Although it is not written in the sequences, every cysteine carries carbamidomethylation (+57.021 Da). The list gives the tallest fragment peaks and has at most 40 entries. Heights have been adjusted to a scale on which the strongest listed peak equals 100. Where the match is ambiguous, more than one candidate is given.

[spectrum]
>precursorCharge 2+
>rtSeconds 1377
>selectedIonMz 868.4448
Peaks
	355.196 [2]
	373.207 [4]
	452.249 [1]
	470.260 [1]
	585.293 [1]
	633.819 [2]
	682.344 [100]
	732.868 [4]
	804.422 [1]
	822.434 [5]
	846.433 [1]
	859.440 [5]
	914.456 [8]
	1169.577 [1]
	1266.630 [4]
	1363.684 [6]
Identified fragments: 914.456 -> y10 | 1169.577 -> y13 +PSA | 585.293 -> y13++ | 1266.630 -> y14 +P | 633.819 -> y14++ | 1363.684 -> y15 +P | 682.344 -> y15++ | 732.868 -> y16++ +T | 373.207 -> b4 | 470.260 -> b5 +P | 822.434 -> b9 | 355.196 -> b4-H2O | 452.249 -> b5-H2O | 804.422 -> b9-H2O | 859.440 -> prec-H2O++
Interpretation: LSATPPPSAPPPSGSGTSK (90%)
Modifications: none
Formula: C75H122N20O27
Theoretical neutral mass: 1734.8788 Da
Precursor error: -2.2 ppm

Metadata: Experimental condition: run type: standard. Fragmentation was carried out by HCD. The peptides are synthetic standards.